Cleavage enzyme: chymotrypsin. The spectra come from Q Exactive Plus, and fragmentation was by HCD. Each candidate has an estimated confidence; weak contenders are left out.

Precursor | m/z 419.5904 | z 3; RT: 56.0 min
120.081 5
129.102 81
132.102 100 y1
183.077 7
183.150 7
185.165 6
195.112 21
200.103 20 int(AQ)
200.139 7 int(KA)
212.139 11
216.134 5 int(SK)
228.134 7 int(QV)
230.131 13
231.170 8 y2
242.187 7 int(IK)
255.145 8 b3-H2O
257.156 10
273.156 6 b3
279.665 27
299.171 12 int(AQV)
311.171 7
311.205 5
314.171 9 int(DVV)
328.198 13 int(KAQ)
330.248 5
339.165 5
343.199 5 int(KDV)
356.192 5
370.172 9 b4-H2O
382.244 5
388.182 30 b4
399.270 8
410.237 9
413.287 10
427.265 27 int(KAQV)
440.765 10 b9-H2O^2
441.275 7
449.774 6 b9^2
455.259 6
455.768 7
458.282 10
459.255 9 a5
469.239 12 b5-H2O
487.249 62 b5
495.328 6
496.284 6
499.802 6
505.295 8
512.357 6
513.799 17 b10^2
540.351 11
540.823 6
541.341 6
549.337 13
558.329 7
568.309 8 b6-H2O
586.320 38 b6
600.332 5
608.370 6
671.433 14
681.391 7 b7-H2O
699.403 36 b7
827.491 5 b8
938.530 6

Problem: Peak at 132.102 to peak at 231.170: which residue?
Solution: The gap is 99.068, which matches valine (V), residue mass 99.068.

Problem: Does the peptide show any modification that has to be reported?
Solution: No reportable modification.

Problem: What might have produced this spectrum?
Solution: GSKDVVIKAQVL
ID confidence: 0.99
Competing matches: none found

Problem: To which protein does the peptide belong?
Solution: Succinate--CoA ligase [ADP-forming] subunit beta, mitochondrial (SUCLA2, Q9P2R7), residues 91 to 102.

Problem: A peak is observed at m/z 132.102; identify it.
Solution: m/z 132.102 corresponds to y1, i.e. the last residue (L), charge 1+.

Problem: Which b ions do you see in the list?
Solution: b3, b4, b5, b6, b7, b8, b9 and b10.

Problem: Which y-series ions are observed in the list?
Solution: y1 and y2.